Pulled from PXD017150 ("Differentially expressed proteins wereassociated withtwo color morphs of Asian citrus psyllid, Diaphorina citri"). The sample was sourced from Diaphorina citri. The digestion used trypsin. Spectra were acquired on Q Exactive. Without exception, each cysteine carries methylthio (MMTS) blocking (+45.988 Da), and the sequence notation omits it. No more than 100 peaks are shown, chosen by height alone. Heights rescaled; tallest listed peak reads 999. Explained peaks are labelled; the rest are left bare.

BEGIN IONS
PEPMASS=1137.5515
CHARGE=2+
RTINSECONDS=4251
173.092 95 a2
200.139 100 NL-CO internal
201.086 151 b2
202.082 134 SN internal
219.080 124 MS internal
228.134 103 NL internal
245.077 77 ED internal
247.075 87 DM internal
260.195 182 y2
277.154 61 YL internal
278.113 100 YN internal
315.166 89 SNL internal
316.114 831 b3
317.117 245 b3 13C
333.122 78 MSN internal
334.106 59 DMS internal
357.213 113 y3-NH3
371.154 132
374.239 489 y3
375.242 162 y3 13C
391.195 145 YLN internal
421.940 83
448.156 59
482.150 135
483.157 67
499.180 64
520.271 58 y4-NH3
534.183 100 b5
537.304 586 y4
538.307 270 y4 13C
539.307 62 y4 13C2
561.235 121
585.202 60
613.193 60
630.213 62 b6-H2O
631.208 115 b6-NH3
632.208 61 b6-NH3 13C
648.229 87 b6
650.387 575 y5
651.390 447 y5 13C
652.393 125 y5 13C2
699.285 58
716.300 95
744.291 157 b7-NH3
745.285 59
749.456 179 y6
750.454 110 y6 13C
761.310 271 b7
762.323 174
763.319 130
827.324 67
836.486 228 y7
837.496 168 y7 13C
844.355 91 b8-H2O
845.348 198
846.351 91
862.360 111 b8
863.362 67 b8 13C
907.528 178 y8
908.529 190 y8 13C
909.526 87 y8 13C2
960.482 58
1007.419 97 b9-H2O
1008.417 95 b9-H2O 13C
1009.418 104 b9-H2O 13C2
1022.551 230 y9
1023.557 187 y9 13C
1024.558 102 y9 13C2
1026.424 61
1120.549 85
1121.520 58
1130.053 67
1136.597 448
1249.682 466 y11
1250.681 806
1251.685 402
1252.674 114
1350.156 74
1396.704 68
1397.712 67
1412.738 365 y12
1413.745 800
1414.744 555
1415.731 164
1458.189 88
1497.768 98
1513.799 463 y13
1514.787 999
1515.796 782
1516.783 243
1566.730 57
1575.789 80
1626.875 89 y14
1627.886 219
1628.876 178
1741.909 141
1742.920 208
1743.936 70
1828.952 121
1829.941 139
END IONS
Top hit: AEDMSNLTYLNDASVLYNLK, probability 99%
Chemical formula: C99H156N24O35S
Theoretical neutral mass: 2273.0886 Da
Error: -0.1 ppm
Observed mass: 2273.088 Da